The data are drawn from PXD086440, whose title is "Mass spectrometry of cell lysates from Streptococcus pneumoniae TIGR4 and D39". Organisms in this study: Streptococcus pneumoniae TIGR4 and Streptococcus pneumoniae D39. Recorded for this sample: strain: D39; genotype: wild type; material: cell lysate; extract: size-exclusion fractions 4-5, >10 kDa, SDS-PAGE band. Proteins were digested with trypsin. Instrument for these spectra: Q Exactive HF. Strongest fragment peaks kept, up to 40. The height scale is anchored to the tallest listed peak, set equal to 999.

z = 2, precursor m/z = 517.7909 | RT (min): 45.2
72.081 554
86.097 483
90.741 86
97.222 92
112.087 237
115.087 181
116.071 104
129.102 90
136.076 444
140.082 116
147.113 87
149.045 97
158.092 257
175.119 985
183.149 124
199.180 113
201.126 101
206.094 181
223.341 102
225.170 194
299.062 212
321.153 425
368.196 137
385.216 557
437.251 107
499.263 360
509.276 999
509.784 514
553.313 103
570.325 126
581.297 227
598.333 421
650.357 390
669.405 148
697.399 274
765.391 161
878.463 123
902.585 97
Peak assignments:
72.081: immonium V
86.097: immonium L/I
112.087: immonium R-NH3
136.076: immonium Y
158.092: y1-NH3
175.119: y1
321.153: y2-NH3
368.196: b3-NH3
385.216: b3
437.251: y3
499.263: b4
509.276: precursor-NH3(2+)
581.297: b5-NH3
598.333: b5
650.357: y5
669.405: a6
697.399: b6
765.391: y6
878.463: y7
Shortlist:
1) RLDNVVYR (confidence 99%)
Modified residues: none
Formula: C45H75N15O13
Intensity explained: 73%
Protein match: Small ribosomal subunit protein uS4 (rpsD, Q04MZ3)
Organism: Streptococcus pneumoniae
Order not fixed by the main ion series: none